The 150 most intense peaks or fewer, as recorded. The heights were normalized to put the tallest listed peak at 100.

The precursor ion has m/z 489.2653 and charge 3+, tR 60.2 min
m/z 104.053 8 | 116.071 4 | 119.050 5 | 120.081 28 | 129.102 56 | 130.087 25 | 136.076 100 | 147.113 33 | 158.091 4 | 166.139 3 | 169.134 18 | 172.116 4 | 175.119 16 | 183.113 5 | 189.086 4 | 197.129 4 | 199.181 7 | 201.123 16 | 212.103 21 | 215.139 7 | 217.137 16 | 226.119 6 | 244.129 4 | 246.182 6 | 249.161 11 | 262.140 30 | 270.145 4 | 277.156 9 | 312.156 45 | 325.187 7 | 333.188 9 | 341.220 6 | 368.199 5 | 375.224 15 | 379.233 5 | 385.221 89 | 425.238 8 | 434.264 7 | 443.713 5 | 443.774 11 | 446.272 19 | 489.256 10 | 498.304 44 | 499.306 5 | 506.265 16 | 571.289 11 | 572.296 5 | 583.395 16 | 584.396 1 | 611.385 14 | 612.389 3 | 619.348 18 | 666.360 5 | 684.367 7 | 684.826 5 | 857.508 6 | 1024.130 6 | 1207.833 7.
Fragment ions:
147.113: y1 +K
262.140: y2 +D
375.224: y3 +I
506.265: y4 +M
619.348: y5 +L
571.289: b5
129.102: y1-H2O
130.087: y1-NH3
244.129: y2-H2O
666.360: b6-H2O
312.156: int. PVD
425.238: int. PVDI
104.053: imm M
136.076: imm Y
572.296: b5 iso1
Possible sequences:
- KMPVDIYLMIDK | 0.99
Modified residues: none
Precursor error: +1.4 ppm
Matched intensity: 44%
Backbone bonds with an ion: 6 of 11
Neutral mass: 1464.774 Da
Order taken from the database: K1-D5, I6-Y7
Likely co-fragmented peptide: RLDLIPNLVSTVK (3+), giving y2 246.182, b3 385.221, b4 498.304, b5 611.385, y8 857.508

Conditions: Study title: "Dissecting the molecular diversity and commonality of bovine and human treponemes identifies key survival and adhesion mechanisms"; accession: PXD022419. Experimental condition: material: cell pellet. Cleaved with trypsin. The mass spectrometer used for acquisition was Q Exactive.